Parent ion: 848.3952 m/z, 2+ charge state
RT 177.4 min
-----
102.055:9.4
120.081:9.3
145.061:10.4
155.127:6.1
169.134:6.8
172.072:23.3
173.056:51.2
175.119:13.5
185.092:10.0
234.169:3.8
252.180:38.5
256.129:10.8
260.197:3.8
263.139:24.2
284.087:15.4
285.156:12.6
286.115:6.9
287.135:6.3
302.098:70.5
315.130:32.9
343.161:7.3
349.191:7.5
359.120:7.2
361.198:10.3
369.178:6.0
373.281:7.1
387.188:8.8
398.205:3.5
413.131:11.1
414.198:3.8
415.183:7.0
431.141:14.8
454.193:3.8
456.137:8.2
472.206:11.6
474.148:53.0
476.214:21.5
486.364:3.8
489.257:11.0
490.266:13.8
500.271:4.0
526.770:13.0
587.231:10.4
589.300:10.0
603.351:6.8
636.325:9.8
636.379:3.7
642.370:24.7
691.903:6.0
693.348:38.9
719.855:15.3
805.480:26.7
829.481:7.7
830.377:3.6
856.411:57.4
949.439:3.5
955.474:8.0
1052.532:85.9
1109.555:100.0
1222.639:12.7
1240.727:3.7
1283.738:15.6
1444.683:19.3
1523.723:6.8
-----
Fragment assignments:
mz,ion
175.119,y(1)
361.198,y(2)
489.257,y(3)
636.325,y(4)
693.348,y(5)
856.411,y(6)
955.474,y(7)
1052.532,y(8)
526.770,y(8) 2+
1109.555,y(9)
1222.639,y(10)
1523.723,y(13)
173.056,b(1)
302.098,b(2)
359.120,b(3)
474.148,b(4)
587.231,b(5)
284.087,b(2)-H2O
456.137,b(4)-H2O
145.061,a(1)
263.139,VY internal
343.161,GDLG internal
415.183,EGDL internal
102.055,imm. E
120.081,imm. F
Top candidate: [+43.0058]-EEGDLGPVYGFQWR - 0.99
Error: +4.1 ppm
Taxon: Homo sapiens
Neutral mass: 1694.776 Da
Residues the ladder does not order: none

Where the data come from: The sample originates from Homo sapiens. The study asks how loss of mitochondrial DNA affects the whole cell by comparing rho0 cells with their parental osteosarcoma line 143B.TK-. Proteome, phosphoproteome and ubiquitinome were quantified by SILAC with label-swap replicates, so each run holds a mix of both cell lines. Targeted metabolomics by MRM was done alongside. Recorded for this sample: material: cells; strain: 143B.TK- and its rho0 derivative (mixed); method: SILAC labelling, Q Exactive; silac mix: rho0 cells versus parental 143B.TK- cells. The sample was digested using trypsin. Fragmented by HCD.